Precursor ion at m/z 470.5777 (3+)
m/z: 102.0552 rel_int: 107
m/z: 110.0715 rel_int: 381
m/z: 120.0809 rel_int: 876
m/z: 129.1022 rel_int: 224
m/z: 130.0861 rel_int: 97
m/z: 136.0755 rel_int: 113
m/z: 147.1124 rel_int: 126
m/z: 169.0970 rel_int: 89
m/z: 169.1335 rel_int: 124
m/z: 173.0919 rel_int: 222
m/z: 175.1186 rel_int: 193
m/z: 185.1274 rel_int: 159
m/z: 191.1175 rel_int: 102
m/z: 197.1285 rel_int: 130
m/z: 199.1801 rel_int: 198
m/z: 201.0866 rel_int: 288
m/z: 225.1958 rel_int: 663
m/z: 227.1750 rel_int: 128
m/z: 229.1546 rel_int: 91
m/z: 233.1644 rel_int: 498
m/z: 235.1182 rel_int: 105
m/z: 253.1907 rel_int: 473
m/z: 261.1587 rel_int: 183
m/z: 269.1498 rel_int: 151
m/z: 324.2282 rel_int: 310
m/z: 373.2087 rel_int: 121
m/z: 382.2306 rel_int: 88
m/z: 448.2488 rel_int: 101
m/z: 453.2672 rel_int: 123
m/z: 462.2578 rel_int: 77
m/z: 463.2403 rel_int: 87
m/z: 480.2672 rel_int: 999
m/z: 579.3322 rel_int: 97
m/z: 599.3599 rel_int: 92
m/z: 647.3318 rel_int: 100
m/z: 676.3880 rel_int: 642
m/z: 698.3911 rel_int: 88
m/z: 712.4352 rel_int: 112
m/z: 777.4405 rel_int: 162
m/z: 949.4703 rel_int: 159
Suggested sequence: LFAEGDTPVPHAR
Confidence: 0.99
Modified residues: none
Molecular formula: C63H96N18O19
Monoisotopic mass: 1408.7099 Da
Precursor error: +1.0 ppm
Backbone bonds with an ion: 7 of 12
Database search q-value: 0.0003
Measured neutral mass: 1408.711 Da
Residues the ladder does not order: L1-F2, A3-E4, G5-D6, P10-A12
Annotation:
m/z: 102.0552 rel_int: 107 assignment: Imm-E
m/z: 110.0715 rel_int: 381 assignment: Imm-H
m/z: 120.0809 rel_int: 876 assignment: Imm-F
m/z: 129.1022 rel_int: 224 assignment: none
m/z: 130.0861 rel_int: 97 assignment: none
m/z: 136.0755 rel_int: 113 assignment: none
m/z: 147.1124 rel_int: 126 assignment: none
m/z: 169.0970 rel_int: 89 assignment: none
m/z: 169.1335 rel_int: 124 assignment: internal-PV-CO
m/z: 173.0919 rel_int: 222 assignment: internal-AE-CO
m/z: 175.1186 rel_int: 193 assignment: y1
m/z: 185.1274 rel_int: 159 assignment: none
m/z: 191.1175 rel_int: 102 assignment: none
m/z: 197.1285 rel_int: 130 assignment: internal-PV
m/z: 199.1801 rel_int: 198 assignment: none
m/z: 201.0866 rel_int: 288 assignment: internal-AE
m/z: 225.1958 rel_int: 663 assignment: none
m/z: 227.1750 rel_int: 128 assignment: none
m/z: 229.1546 rel_int: 91 assignment: none
m/z: 233.1644 rel_int: 498 assignment: a2
m/z: 235.1182 rel_int: 105 assignment: internal-PH
m/z: 253.1907 rel_int: 473 assignment: none
m/z: 261.1587 rel_int: 183 assignment: b2
m/z: 269.1498 rel_int: 151 assignment: none
m/z: 324.2282 rel_int: 310 assignment: none
m/z: 373.2087 rel_int: 121 assignment: none
m/z: 382.2306 rel_int: 88 assignment: none
m/z: 448.2488 rel_int: 101 assignment: none
m/z: 453.2672 rel_int: 123 assignment: none
m/z: 462.2578 rel_int: 77 assignment: y4-H2O
m/z: 463.2403 rel_int: 87 assignment: y4-NH3
m/z: 480.2672 rel_int: 999 assignment: y4
m/z: 579.3322 rel_int: 97 assignment: y5
m/z: 599.3599 rel_int: 92 assignment: none
m/z: 647.3318 rel_int: 100 assignment: none
m/z: 676.3880 rel_int: 642 assignment: y6
m/z: 698.3911 rel_int: 88 assignment: none
m/z: 712.4352 rel_int: 112 assignment: none
m/z: 777.4405 rel_int: 162 assignment: y7
m/z: 949.4703 rel_int: 159 assignment: y9

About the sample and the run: Protein cleavage by trypsin. Recorded on Q Exactive Plus.